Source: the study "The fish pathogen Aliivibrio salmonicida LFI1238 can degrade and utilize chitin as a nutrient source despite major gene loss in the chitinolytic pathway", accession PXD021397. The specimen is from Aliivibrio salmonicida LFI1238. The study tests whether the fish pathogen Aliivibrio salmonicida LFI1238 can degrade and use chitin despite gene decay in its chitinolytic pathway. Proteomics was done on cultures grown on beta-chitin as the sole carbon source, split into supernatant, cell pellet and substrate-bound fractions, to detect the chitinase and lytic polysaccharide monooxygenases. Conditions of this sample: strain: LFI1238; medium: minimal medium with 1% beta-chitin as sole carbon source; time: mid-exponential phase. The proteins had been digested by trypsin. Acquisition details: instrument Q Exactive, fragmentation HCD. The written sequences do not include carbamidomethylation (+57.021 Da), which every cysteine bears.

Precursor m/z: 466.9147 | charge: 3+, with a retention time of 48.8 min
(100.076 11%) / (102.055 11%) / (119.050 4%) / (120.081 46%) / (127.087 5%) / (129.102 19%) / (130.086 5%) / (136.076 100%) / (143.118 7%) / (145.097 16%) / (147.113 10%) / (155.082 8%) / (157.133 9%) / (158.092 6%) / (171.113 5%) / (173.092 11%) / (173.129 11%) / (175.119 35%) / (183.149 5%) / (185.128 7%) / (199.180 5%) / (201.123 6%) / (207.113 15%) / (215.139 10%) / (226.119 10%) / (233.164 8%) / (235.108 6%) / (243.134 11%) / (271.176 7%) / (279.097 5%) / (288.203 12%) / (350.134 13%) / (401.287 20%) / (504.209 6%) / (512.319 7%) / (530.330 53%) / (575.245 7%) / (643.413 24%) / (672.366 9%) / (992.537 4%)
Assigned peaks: y1+ 175.119, y2+ 288.203, y3+ 401.287, y4+ 530.330, y5+ 643.413, y8+ 992.537, b2+ 173.092, y1-NH3+ 158.092, y2-NH3+ 271.176, y4-H2O+ 512.319, b2-H2O+ 155.082, b3-H2O+ 226.119, b5-H2O+ 504.209, b6-H2O+ 575.245, a2+ 145.097, AY-CO internal 207.113, IE-CO internal 215.139, AY internal 235.108, IE internal 243.134, YD internal 279.097, AYD internal 350.134, imm E 102.055, imm Y 136.076
Sequences that fit:
* ATAYDAYIELLR [99%]
Theoretical neutral mass: 1397.7191 Da
Error: +2.3 ppm
Backbone bonds with an ion: 7 of 11
Protein match: 4-alpha-glucanotransferase (malQ, B6EQ30)
Species: Aliivibrio salmonicida
Order not fixed by the main ion series: A1-T2, A3-Y4, D5-Y7